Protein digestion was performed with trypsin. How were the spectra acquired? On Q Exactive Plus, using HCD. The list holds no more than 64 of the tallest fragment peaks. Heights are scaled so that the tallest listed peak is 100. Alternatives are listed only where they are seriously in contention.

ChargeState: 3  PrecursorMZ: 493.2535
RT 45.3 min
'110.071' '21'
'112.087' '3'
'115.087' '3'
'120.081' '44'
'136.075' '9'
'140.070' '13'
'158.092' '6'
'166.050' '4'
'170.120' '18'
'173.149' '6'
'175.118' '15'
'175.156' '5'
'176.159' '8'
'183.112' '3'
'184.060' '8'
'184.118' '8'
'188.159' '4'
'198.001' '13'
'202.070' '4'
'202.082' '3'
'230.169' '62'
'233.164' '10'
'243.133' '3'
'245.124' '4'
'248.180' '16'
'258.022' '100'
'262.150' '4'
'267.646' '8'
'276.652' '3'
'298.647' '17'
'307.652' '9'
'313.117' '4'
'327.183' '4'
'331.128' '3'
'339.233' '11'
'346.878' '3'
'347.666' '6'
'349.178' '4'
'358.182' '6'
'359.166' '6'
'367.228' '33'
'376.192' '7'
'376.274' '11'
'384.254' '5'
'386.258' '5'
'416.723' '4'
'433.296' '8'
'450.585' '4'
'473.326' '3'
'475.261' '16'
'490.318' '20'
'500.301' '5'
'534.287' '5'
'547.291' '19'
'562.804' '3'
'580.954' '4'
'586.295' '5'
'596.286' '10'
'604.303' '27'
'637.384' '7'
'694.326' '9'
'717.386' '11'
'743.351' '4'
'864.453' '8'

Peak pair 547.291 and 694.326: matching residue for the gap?
The step is 147.035; methionine (M) with oxidation has residue mass 147.035 and matches it.

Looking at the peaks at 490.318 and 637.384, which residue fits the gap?
Peak-to-peak difference 147.066; matches phenylalanine (F), residue mass 147.068.

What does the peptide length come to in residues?
It contains 9 residues.

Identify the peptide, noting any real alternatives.
(+229.16)-TTDM(+15.99)M(+15.99)FGGK(+229.16)
Est. probability: 90%
Runners-up: none

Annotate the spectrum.
376.274: y1; 433.296: y2; 490.318: y3; 637.384: y4; 547.291: b3; 694.326: b4; 120.081: imm. F; 230.169: cleaved tag

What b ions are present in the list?
b3 and b4.

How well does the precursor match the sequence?
Taking 493.2526 as the calculated m/z, the error equals +1.9 ppm.

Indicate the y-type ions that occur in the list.
y1, y2, y3 and y4.